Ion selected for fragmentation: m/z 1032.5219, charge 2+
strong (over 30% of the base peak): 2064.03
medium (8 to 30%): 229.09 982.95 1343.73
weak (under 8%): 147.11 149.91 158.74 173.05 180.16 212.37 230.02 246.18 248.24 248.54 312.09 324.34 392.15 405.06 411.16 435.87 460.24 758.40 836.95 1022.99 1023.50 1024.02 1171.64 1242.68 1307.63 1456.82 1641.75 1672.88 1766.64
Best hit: NNYSEITASGLRPTGQEVK, 99%
Calculated mass: 2063.0283 Da
Error: +0.4 ppm
Explained intensity: 76%
Bond coverage: 9 of 18
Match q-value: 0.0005
Organism: Caenorhabditis elegans
Observed mass: 2063.029 Da
Order not fixed by the main ion series: S4-E5, S9-R12, P13-E17
Peak identities: 2064.03: parent | 1343.73: y13 | 229.09: b2 | 1024.02: parent-NH3^2 | 1242.68: y12 | 392.15: b3 | 1171.64: y11 | 1023.50: parent-H2O^2 | 1672.88: y16 | 1456.82: y14 | 246.18: y2 | 758.40: y7 | 836.95: y16^2 | 147.11: y1

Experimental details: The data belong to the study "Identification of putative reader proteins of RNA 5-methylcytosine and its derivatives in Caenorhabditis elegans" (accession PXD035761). The sample under study is from Caenorhabditis elegans. Proteolysis was carried out with trypsin. Measurements were performed with Q Exactive as the instrument. The software merged each recognised isotope cluster into one peak at charge 1.